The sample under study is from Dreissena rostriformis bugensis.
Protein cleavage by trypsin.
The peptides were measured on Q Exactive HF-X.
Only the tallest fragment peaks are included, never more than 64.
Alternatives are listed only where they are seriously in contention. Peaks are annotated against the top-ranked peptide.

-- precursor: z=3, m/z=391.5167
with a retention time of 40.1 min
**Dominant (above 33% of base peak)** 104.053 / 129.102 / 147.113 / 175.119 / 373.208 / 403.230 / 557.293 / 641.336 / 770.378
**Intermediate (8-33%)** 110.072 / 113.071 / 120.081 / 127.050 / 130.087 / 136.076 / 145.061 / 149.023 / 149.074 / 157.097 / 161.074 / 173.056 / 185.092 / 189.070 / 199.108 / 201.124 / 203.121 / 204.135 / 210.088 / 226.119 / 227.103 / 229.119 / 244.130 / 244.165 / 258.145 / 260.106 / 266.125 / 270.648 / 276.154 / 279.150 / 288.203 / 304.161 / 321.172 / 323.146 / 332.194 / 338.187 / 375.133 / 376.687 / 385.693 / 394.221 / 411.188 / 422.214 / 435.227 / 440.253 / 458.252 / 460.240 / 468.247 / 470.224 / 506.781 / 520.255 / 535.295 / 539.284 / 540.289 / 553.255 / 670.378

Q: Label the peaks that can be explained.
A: y1 = 175.12 | y2 = 304.16 | y3 = 403.23 | y4 = 540.29 | y4²⁺ = 270.65 | y5 = 641.34 | y5²⁺ = 321.17 | y6 = 770.38 | y6²⁺ = 385.69 | y7²⁺ = 435.23 | b2 = 173.06 | y6-H2O²⁺ = 376.69 | y9-H2O²⁺ = 520.26 | a2 = 145.06 | imm. M = 104.05 | imm. H = 110.07

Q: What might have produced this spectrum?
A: DGMVETHVER
Chance of being right: 0.99
Other possibilities: none found

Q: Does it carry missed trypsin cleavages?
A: None.

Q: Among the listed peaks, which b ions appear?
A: b2.

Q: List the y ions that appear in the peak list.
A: y1, y2, y3, y4, y5, y6 and y7.

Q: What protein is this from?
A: FERM domain-containing protein (DPMN_091496, A0A9D4R008, Dreissena polymorpha), residues 937 to 946; number of other genes with the same peptide: 1.